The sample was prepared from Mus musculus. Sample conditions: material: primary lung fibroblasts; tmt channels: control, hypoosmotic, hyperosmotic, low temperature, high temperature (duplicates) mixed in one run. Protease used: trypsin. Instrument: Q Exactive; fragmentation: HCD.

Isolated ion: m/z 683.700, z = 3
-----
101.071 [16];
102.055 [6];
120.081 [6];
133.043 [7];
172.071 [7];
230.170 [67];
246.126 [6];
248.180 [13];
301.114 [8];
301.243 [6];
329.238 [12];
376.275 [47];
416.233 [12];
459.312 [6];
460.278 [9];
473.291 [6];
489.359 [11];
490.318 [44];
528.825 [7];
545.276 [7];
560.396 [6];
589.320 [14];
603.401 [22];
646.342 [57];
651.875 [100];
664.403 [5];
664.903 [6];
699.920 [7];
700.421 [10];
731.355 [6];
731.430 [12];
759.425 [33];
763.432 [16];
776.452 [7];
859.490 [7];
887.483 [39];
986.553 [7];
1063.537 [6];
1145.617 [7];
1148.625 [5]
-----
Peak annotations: y1 (376.275), y2 (490.318), y3 (603.401), y4 (763.432), y7 (1063.537), b1 (329.238), b2 (460.278), b3 (589.320), b4 (646.342), b5 (759.425), b6 (887.483), b7 (986.553), y2-NH3 (473.291), a1 (301.243), a5 (731.430), a6 (859.490), int. GN (172.071), int. GNE (301.114), imm(Q) (101.071), imm(E) (102.055), imm(C(cam)) (133.043), tag ion (230.170)
Ranking:
1. (tmt)-VMEGLQVGNEC(cam)LNK(tmt) [99%]
Modifications: a TMT 6/10/11-plex tag on the N-terminus, carbamidomethylation on C11 and a TMT 6/10/11-plex tag on K14; Elemental formula: C81[13C]8H151N21[15N]2O27S2; Theoretical neutral mass: 2048.0800 Da; Explained intensity: 66%; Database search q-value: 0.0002; Protein: Charged multivesicular body protein 6 (Chmp6, P0C0A3); Location: 100-113; Stretches of unproven order: G8-E10